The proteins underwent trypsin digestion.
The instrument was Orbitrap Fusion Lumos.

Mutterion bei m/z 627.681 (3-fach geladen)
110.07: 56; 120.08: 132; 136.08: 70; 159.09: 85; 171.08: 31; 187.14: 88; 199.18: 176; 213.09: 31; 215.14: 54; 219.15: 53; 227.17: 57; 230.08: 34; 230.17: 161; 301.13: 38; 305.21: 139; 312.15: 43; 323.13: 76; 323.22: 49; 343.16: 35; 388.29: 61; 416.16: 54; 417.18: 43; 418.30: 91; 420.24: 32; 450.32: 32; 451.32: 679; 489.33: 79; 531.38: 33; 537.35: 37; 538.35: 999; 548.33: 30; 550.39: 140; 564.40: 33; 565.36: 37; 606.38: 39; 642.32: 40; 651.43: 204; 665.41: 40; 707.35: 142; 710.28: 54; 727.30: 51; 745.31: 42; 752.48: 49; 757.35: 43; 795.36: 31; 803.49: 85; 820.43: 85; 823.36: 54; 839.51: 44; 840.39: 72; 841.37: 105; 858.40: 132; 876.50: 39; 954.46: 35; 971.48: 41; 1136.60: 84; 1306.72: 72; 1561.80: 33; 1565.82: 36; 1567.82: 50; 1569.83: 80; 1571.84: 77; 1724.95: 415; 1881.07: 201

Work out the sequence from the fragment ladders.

With a charge of 3+, the precursor at m/z 627.681 amounts to 1880.021 Da as a neutral molecule.

y series from the C-terminal end, starting value H2O + H+ (19.018):
y1 451.32: +432.30 = K(+304.21)
y2 538.35: +87.03 = S
y3 651.43: +113.08 = L/I
y4 752.48: +101.05 = T
y5 839.51: +87.03 = S
Mass difference, last y ion to MH+: 1041.52 = a gap (residues unknown)

b series, reading in from the N-terminus, initial value a proton (1.007):
b2 227.17: +226.16 = a mass that would fit L/I + L/I
b? 642.32: +415.15 = a gap (residues unknown)
b? 757.35: +115.03 = D
b? 858.40: +101.05 = T
b? 971.48: +113.08 = L/I

b 971.48 plus y 839.51 differs from the neutral mass plus two protons by 71.05 = A

What the steps support is (226.16 Da)(415.15 Da)DTLASTLSK[TMTpro]; they leave the rest open. Leu and Ile weigh the same, so both are written L.

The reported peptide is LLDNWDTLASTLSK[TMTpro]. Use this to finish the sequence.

226.16 Da is LL, whose residues add up to 226.168.
415.15 Da is DNW, whose residues add up to 415.149.
Total: 1880.022 Da calculated, 1880.021 Da from the precursor.

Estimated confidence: firm, 99%
Assignments:
* 159.09 = Imm-W
* 187.14 = int. TL-CO
* 199.18 = a2
* 215.14 = int. TL
* 227.17 = b2
* 230.08 = int. DN
* 301.13 = int. NW
* 305.21 = cleaved tag
* 343.16 = int. LDN
* 416.16 = int. DNW
* 451.32 = y1
* 538.35 = y2
* 642.32 = b5
* 651.43 = y3
* 752.48 = y4
* 757.35 = b6
* 839.51 = y5
* 840.39 = b7-H2O
* 841.37 = b7-NH3
* 858.40 = b7
* 954.46 = b8-NH3
* 971.48 = b8